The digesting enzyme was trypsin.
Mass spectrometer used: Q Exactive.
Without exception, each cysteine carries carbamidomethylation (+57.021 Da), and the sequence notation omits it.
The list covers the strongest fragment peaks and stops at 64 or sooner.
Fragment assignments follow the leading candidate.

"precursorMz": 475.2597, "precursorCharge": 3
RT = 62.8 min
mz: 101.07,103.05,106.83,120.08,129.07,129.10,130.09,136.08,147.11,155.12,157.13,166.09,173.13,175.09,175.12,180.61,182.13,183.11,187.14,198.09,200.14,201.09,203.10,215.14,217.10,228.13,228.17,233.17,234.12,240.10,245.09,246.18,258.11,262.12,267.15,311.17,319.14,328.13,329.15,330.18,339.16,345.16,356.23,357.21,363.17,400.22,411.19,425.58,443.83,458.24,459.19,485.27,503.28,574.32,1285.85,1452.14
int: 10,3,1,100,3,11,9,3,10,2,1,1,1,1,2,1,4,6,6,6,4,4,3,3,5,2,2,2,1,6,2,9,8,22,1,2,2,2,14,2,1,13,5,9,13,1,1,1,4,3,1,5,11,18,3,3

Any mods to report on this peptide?
Nope.

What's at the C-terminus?
Lysine, K.

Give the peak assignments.
101.07 imm Q | 120.08 imm F | 129.10 y1-H2O | 130.09 y1-NH3 | 147.11 y1 | 187.14 internal-TI-CO | 200.14 internal-NL-CO | 201.09 internal-AE | 215.14 internal-TI | 228.13 internal-NL | 228.17 y2-H2O | 234.12 a2 | 240.10 internal-EQ-H2O | 245.09 b2-NH3 | 246.18 y2 | 258.11 internal-EQ | 262.12 b2 | 329.15 internal-AEQ | 345.16 b3-H2O | 356.23 y3-H2O | 357.21 y3-NH3 | 363.17 b3 | 458.24 b4-H2O | 485.27 y4-H2O | 503.28 y4 | 574.32 y5

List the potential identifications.
FNTIFNLAEQVK (prob. 99%)

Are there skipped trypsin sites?
None were missed.

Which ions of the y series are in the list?
y1, y2, y4 and y5.